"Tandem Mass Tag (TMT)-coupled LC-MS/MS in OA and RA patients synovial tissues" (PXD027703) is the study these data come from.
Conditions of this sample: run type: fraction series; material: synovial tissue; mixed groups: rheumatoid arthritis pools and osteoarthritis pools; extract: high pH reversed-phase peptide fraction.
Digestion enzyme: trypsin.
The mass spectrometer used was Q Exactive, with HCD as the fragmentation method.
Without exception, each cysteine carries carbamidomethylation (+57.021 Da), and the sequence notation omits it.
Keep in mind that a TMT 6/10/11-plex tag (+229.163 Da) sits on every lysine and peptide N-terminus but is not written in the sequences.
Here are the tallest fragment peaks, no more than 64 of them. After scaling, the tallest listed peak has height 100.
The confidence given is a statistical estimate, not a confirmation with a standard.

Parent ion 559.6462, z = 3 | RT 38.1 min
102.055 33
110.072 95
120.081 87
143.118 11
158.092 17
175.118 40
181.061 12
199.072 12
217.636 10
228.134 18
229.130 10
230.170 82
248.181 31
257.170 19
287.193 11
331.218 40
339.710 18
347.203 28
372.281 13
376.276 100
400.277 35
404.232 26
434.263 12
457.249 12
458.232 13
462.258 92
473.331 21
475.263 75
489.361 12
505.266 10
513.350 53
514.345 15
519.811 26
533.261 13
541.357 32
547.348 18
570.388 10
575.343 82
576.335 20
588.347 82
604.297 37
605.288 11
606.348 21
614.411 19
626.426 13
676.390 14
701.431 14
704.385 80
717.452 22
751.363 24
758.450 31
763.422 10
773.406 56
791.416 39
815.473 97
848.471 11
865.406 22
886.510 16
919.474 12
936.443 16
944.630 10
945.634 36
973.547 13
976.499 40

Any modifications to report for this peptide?
No, nothing to report.

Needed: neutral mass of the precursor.
Using (m/z − 1.00728) × 3, the mass is 1675.917 Da.

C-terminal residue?
Arginine (R)

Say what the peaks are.
y1+ +R = 175.12; y3+ +TA = 347.20; y4+ +Q = 475.26; y5+ +I = 588.35; y6+ +L = 701.43; y7+ +G = 758.45; y8+ +G = 815.47; y9+ +A = 886.51; y10+ +S = 973.55; b1+ +T = 331.22; b2+ +M = 462.26; b3+ +L = 575.34; b4+ +E = 704.39; b5+ +S = 791.42; b7+ +AG = 919.47; b8+ +G = 976.50; y1-NH3+ = 158.09; y2-NH3+ = 229.13; y4-H2O+ = 457.25; y4-NH3+ = 458.23; b5-H2O+ = 773.41; a2+ = 434.26; a3+ = 547.35; a4+ = 676.39; a5+ = 763.42; internal GGL = 228.13; immonium E = 102.06; intact tag = 230.17

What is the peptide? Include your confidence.
* TMLESAGGLIQTAR: confident, 99%

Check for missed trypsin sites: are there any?
It has none.